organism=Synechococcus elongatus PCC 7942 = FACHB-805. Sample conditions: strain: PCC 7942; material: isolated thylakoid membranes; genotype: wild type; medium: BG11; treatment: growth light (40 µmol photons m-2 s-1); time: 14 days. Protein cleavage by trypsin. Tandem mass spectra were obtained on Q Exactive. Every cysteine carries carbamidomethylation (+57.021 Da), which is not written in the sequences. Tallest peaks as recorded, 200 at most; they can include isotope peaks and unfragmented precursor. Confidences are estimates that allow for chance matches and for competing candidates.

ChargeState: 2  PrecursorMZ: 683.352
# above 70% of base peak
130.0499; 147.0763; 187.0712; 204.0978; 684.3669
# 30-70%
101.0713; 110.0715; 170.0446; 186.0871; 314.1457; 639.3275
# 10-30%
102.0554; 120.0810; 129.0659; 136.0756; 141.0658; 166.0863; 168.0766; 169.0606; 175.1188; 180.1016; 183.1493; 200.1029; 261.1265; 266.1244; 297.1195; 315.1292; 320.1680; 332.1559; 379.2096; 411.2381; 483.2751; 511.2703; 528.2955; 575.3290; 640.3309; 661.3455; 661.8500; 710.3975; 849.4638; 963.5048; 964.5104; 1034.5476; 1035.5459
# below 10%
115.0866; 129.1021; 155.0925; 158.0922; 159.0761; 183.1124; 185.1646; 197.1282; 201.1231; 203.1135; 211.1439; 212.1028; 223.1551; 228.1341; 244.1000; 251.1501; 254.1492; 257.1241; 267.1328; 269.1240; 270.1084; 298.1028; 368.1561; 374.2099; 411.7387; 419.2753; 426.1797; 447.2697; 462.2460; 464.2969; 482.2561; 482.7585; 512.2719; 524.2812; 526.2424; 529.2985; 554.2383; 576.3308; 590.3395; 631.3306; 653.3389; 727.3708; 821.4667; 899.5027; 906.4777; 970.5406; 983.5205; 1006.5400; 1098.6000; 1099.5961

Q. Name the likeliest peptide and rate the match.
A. IM(ox)IHQPLGGAQGQ
Certainty: confident, 99%

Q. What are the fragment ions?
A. 101.07 imm(Q), 110.07 imm(H), 129.07 y1-18, 130.05 y1-17, 147.08 y1, 183.15 internal-PL-28, 186.09 y2-18, 187.07 y2-17, 197.13 b2-64, 200.10 internal-AQ, 204.10 y2, 211.14 internal-PL, 223.16 internal-IH-28, 228.13 internal-LGG, 251.15 internal-IH, 257.12 internal-GAQ, 261.13 b2, 266.12 internal-HQ, 314.15 y3-18, 315.13 y3-17, 332.16 y3, 374.21 b3, 379.21 internal-IHQ, 447.27 b4-64, 482.26 b9^2+, 482.76 b9^2+ M+1, 483.28 a4, 511.27 b4, 512.27 b4 M+1, 524.28 internal-PLGGAQ, 526.24 internal-M(ox)IHQ, 575.33 b5-64, 576.33 b5-64 M+1, 639.33 b5, 640.33 b5 M+1, 727.37 y8, 821.47 a7, 849.46 b7, 899.50 b9-64, 906.48 b8, 963.50 b9, 964.51 b9 M+1, 970.54 b10-64, 1034.55 b10, 1035.55 b10 M+1, 1098.60 b11-64, 1099.60 b11-64 M+1

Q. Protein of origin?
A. ATP-dependent Clp protease proteolytic subunit 2 (clpP2, O34125), residues 154 to 166 (not unique: other genes encoding it, 1).

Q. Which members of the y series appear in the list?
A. y1, y2, y3 and y8.

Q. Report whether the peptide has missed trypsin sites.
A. There are none.